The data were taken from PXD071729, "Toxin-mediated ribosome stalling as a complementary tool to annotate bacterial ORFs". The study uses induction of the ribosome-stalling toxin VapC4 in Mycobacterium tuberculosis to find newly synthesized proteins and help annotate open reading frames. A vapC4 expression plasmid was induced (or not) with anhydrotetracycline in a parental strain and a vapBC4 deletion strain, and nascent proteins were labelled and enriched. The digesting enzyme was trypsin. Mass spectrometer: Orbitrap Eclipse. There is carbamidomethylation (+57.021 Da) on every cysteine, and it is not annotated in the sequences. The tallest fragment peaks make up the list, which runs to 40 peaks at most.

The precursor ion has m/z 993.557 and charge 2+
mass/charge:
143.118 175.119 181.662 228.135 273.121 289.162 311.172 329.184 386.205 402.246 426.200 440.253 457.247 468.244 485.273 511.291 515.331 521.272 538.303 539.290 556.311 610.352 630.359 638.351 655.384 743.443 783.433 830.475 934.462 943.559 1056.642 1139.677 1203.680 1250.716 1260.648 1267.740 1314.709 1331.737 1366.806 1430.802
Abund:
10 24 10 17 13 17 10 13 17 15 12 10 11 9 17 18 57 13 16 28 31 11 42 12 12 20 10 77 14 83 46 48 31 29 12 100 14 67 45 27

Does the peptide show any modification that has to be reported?
The answer is yes: oxidation on M9.

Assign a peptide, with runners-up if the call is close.
AVGTNLVQM[+15.9949]ILSIDLLNR
Confidence: 0.99

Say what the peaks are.
ion	m/z
y1	175.119
y2	289.162
y3	402.246
y4	515.331
y5	630.359
y6	743.443
y7	830.475
y8	943.559
y9	1056.642
y10	1203.680
y11	1331.737
y12	1430.802
b3	228.135
b4	329.184
b6	556.311
b7	655.384
b8	783.433
y10-CH4SO	1139.677
y11-CH4SO	1267.740
y11-NH3	1314.709
y12-CH4SO	1366.806
b4-H2O	311.172
b5-NH3	426.200
b6-H2O	538.303
b7-NH3	638.351
a2	143.118
GTN internal	273.121
GTNL internal	386.205